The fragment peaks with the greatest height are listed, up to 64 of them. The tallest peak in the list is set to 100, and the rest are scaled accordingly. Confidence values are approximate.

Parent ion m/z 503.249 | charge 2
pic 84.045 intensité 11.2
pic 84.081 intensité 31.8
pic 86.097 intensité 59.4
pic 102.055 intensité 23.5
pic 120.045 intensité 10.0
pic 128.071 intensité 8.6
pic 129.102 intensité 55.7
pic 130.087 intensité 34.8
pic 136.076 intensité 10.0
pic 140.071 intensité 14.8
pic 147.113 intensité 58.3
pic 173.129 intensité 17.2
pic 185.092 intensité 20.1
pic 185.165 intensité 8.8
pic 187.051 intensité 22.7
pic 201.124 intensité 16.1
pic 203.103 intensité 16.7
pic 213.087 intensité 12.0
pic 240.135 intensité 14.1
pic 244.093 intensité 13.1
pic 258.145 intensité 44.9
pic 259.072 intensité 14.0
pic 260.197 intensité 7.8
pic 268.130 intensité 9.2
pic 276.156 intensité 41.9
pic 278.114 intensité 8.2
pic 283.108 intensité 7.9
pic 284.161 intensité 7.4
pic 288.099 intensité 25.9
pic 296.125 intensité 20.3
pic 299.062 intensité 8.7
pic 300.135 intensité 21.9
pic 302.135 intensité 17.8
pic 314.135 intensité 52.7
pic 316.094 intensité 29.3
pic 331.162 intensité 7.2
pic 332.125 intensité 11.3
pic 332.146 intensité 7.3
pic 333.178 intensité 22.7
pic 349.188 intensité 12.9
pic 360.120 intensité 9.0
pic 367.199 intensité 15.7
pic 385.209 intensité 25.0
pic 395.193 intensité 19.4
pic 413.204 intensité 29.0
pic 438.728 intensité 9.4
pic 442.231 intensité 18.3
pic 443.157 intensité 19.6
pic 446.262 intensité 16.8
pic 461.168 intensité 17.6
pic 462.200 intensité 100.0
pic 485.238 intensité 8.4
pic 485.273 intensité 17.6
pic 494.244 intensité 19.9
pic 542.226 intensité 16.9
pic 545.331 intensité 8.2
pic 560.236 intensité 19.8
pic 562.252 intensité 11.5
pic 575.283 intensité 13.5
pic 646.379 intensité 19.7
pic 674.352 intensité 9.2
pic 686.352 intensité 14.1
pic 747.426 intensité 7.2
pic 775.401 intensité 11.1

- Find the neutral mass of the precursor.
  1004.483 Da, i.e. (m/z − 1.00728) × 2.

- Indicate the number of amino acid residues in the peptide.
  It contains 9 residues.

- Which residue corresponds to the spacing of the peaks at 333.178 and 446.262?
  The two peaks differ by 113.084; this matches leucine or isoleucine (L/I), residue mass 113.084.

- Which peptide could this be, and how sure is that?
  (+42.01)-GSEMLIGEK
Est. probability: 99%

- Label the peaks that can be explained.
  84.045 (imm(E-18)), 84.081 (imm(K-17)), 86.097 (imm(L/I)), 102.055 (imm(E)), 129.102 (y1-18), 130.087 (y1-17), 147.113 (y1), 258.145 (y2-18), 276.156 (y2), 333.178 (y3), 446.262 (y4), 494.244 (precursor-18^2), 542.226 (b5-18), 560.236 (b5)

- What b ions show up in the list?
  b5.